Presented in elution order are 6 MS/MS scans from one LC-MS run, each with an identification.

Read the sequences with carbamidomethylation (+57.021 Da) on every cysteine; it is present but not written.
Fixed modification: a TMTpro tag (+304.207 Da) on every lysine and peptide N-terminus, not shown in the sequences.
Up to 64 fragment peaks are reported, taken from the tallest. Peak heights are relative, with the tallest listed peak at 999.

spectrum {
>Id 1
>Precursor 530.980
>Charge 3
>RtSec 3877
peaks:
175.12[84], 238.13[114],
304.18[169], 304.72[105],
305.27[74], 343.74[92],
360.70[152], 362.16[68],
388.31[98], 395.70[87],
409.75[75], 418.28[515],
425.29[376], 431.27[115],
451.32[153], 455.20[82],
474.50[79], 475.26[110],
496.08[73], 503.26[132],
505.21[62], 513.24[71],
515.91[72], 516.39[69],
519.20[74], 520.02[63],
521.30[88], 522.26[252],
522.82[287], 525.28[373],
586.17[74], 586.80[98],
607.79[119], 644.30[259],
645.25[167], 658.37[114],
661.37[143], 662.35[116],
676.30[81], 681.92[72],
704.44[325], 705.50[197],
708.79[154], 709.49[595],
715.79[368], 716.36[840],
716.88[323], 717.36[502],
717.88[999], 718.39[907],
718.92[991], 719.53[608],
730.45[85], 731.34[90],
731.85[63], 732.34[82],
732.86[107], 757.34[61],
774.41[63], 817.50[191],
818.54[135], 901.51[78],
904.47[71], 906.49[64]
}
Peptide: ALGSALLGESGRR (fairly confident, 90%)
Stretches of unproven order: A1-A5, G8-E9, G11-R12
Assignments:
- y1, 175.12
- y4^2+, 238.13
- y3, 388.31
- y4, 475.26
- prec-H2O^3+, 525.28
- y6, 661.37
- b5, 704.44
- b12^2+, 708.79
- y7, 774.41
- b6, 817.50

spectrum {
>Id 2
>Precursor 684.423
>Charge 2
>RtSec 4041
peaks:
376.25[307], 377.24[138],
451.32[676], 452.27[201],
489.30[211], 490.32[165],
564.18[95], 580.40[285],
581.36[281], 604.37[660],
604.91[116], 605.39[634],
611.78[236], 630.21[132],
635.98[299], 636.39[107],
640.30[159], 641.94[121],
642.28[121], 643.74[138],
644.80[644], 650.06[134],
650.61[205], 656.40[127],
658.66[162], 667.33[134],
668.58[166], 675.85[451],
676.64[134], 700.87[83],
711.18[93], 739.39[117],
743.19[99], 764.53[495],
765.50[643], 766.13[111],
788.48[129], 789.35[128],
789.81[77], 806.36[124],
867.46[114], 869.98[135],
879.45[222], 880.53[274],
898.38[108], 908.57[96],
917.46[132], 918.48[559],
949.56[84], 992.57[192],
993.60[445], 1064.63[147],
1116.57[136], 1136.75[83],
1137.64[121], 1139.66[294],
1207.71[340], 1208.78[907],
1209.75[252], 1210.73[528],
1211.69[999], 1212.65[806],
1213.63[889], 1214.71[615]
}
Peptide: AIDALEK (confident, 99%)
Stretches of unproven order: A4-L5
Assignments:
- b1, 376.25
- y1, 451.32
- y1 M+1, 452.27
- b2, 489.30
- y2, 580.40
- b3, 604.37
- y4, 764.53
- b5, 788.48
- y5, 879.45
- b6, 917.46
- y6, 992.57

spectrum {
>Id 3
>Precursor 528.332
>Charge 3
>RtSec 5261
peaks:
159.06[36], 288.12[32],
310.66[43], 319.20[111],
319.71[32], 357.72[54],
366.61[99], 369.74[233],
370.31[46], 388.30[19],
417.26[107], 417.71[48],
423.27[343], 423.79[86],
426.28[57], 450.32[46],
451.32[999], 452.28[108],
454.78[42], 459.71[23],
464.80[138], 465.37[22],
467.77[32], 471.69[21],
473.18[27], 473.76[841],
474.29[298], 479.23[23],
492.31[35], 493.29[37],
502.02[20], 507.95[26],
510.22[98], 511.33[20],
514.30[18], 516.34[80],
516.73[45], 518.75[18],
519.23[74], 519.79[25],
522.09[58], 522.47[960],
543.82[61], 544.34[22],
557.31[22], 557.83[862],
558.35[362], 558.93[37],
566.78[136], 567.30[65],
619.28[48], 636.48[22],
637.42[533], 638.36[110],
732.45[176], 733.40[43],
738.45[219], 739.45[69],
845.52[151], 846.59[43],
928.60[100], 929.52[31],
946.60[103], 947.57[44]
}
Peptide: GVGTLLTWK (confident, 99%)
Stretches of unproven order: G1-T4
Assignments:
- W immonium, 159.06
- y2^2+, 319.20
- b5-H2O^2+, 357.72
- b5^2+, 366.61
- y3^2+, 369.74
- y4-H2O^2+, 417.26
- b6^2+, 423.27
- y4^2+, 426.28
- y1, 451.32
- y1 M+1, 452.28
- b7-H2O^2+, 464.80
- b7^2+, 473.76
- prec-H2O^3+, 522.47
- b8-H2O^2+, 557.83
- b8^2+, 566.78
- b4, 619.28
- y2, 637.42
- y2 M+1, 638.36
- b5, 732.45
- b5 M+1, 733.40
- y3, 738.45
- y3 M+1, 739.45
- b6, 845.52
- b6 M+1, 846.59
- b7-H2O, 928.60
- b7-H2O M+1, 929.52
- b7, 946.60

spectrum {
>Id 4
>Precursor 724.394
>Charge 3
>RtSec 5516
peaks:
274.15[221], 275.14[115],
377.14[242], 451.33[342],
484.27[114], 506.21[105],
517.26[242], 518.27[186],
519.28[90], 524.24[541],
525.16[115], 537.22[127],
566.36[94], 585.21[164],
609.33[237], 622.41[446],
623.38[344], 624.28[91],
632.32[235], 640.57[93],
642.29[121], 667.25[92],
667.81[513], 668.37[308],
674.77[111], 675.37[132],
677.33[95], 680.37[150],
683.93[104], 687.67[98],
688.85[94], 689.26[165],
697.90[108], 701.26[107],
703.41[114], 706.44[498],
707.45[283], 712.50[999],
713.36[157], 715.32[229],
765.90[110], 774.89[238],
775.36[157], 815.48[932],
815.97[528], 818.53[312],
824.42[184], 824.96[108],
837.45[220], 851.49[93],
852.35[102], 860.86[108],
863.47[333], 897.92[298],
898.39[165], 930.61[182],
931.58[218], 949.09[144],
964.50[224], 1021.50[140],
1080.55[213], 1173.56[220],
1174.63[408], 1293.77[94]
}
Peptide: VAFPVGSEGDAITVFTTR (fairly confident, 90%)
Stretches of unproven order: V1-F3, P4-V5, G6-E8, G9-D10, I12-T13, T16-R18
Assignments:
- y3, 377.14
- y4, 524.24
- y4 M+1, 525.16
- b3, 622.41
- y5, 623.38
- y5 M+1, 624.28
- b10^2+, 632.32
- b11^2+, 667.81
- y13^2+, 677.33
- b13-H2O^2+, 765.90
- b13^2+, 774.89
- b14-H2O^2+, 815.48
- b5, 818.53
- b14^2+, 824.42
- y7, 837.45
- b15^2+, 897.92
- y10, 1080.55

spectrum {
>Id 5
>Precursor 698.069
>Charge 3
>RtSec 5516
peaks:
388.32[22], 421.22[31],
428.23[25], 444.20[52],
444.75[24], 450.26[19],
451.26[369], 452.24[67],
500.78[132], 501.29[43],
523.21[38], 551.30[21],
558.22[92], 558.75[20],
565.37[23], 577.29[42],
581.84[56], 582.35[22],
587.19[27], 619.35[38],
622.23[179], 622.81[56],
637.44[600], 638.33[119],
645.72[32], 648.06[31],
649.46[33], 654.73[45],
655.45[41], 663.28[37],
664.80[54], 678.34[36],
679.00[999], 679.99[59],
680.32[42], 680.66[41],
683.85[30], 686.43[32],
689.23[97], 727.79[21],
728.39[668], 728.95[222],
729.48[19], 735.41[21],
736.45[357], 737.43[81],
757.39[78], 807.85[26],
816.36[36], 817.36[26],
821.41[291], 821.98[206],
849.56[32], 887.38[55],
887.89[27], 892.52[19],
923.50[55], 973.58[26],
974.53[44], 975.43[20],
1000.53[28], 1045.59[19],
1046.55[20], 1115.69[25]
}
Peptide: APDDIALDQIVWK (confident, 99%)
Stretches of unproven order: A1-I5
Assignments:
- y1, 451.26
- y1 M+1, 452.24
- b7^2+, 500.78
- b8^2+, 558.22
- b9^2+, 622.23
- y2, 637.44
- y2 M+1, 638.33
- b10^2+, 679.00
- b11^2+, 728.39
- y3, 736.45
- y3 M+1, 737.43
- b5, 816.36
- b12^2+, 821.41
- y4, 849.56
- b6, 887.38
- b7, 1000.53
- b8, 1115.69

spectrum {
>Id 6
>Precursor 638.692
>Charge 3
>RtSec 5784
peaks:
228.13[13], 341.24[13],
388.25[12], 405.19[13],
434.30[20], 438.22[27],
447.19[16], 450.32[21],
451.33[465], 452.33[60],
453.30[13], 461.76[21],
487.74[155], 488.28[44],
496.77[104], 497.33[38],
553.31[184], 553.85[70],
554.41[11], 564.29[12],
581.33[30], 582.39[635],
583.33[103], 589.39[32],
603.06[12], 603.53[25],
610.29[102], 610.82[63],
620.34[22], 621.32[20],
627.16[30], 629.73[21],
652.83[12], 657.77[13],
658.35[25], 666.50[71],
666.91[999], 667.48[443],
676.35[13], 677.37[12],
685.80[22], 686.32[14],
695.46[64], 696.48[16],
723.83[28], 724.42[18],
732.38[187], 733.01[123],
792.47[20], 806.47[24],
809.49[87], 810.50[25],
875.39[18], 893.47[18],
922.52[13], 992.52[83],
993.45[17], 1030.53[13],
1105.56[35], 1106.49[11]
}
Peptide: EWGESVLNLMK (confident, 99%)
Stretches of unproven order: E1-W2, G3-E4
Assignments:
- b5-H2O^2+, 438.22
- y1, 451.33
- y1 M+1, 452.33
- y5^2+, 461.76
- b6-H2O^2+, 487.74
- b6^2+, 496.77
- b7^2+, 553.31
- y2, 582.39
- y2 M+1, 583.33
- b8^2+, 610.29
- b2, 620.34
- b9^2+, 666.91
- y3, 695.46
- y3 M+1, 696.48
- y4-NH3, 792.47
- b4, 806.47
- y4, 809.49
- y4 M+1, 810.50
- b5, 893.47
- b6, 992.52
- b6 M+1, 993.45
- b7, 1105.56
- b7 M+1, 1106.49

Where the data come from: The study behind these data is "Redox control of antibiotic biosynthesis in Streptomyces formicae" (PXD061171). Sampled organism(s): Streptomyces formicae. Sample details: material: whole-cell biomass; medium: SFM agar; time: 5 days growth. The protein sample was treated with trypsin for digestion. MS/MS on Orbitrap Eclipse, fragmentation by CID. Fragment m/z values are accurate only to about 0.5.